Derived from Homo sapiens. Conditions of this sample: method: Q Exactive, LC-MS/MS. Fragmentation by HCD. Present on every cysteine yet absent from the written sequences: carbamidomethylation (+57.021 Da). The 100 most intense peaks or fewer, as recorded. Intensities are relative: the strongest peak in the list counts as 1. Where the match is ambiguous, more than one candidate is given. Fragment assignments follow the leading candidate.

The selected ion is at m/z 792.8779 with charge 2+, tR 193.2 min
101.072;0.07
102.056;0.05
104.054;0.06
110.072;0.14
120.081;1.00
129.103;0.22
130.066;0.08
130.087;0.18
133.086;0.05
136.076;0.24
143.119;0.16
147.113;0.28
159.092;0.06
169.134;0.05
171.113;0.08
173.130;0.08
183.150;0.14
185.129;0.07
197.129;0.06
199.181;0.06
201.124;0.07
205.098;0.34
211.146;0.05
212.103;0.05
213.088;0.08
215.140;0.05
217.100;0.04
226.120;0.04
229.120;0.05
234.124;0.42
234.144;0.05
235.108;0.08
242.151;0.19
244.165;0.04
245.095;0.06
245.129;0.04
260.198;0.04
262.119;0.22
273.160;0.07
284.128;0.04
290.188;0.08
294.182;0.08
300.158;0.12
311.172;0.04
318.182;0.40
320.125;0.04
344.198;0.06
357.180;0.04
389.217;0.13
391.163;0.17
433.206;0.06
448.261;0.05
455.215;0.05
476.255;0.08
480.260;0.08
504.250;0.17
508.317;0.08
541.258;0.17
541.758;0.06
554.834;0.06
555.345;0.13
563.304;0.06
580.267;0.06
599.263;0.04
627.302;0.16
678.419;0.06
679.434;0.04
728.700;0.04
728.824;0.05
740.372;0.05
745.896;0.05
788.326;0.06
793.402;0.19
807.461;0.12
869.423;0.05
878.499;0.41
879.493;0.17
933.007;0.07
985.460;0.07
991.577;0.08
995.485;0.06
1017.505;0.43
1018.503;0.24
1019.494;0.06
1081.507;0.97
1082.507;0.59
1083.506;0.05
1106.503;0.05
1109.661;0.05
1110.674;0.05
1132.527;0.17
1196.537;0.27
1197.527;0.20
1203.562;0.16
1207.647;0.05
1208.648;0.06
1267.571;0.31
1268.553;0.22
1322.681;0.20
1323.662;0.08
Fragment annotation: y1 +K = 147.113, y2 +F = 294.182, y3 +W = 480.260, y4 +M[+15.9949] = 627.302, y5 +I = 740.372, y6 +E = 869.423, y8 +PD = 1081.507, y8(2+) = 541.258, y9 +D = 1196.537, y10 +A = 1267.571, b2 +FG = 205.098, b3 +I = 318.182, b4 +A = 389.217, b5 +D = 504.250, y1-18 = 129.103, y1-17 = 130.087, y4-64 = 563.304, y8-64 = 1017.505, a3 = 290.188, a5 = 476.255, int GIA = 242.151, int IAD = 300.158, int GIAD = 357.180, int PDEI = 455.215, int PDEIM[+15.9949]W = 788.326, imm(E) = 102.056, imm(M) = 104.054, imm(F) = 120.081, imm(W) = 159.092, y8(2+) iso1 = 541.758, y8-64 iso1 = 1018.503, y8 iso1 = 1082.507, y8 iso2 = 1083.506
Call: FGIADPDEIM[+15.9949]WFK
Assignment confidence: almost certain
Mods: oxidation on M10
Precursor mass error: +5.2 ppm
Intensity explained: 53%
Bonds covered: 10 of 12
Protein: Peroxisomal acyl-coenzyme A oxidase 1 (ACOX1, Q15067)
Position in protein: 77-89
Species: Homo sapiens
Observed mass: 1583.741 Da
Order taken from the database: F1-G2, P6-D7
Likely interfering peptide: NFDDTIAEGITFIK (2+), giving y2 = 260.198, b2 = 262.119, y4 = 508.317, y6 = 678.419, y7 = 807.461, y8 = 878.499, y12 = 1322.681